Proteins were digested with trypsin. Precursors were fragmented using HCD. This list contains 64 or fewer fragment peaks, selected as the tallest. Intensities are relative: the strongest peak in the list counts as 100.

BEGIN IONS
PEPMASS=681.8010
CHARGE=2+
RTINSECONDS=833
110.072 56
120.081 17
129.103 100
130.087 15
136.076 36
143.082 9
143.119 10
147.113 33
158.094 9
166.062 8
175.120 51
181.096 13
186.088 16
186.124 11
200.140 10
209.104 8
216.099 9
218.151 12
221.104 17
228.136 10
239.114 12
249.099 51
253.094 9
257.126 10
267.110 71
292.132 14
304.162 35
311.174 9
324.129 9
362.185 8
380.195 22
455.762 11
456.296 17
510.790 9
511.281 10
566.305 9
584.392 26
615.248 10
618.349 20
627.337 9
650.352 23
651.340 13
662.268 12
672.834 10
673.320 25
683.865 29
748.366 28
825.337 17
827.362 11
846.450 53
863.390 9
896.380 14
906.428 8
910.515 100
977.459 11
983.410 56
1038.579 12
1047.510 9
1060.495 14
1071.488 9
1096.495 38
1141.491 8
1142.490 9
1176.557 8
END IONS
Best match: EHISAYGEGN[Deamidated]ER
Est. probability: 90%
Alternatives: none
Chemical formula: C56H83N17O23; Precursor mass error: +2.0 ppm; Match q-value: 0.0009; Precursor neutral mass: 1361.587 Da; Residues the ladder does not order: E1-H2, Y6-N10
Marked peaks: 267.110 = b2 | 110.072 = H immonium | 983.410 = y9 | 175.120 = y1 | 249.099 = b2-18 | 1096.495 = y10 | 136.076 = Y immonium | 304.162 = y2 | 380.195 = b3 | 825.337 = y7 | 292.132 = int(AYG) | 896.380 = y8 | 239.114 = a2 | 158.094 = y1-17 | 362.185 = b3-18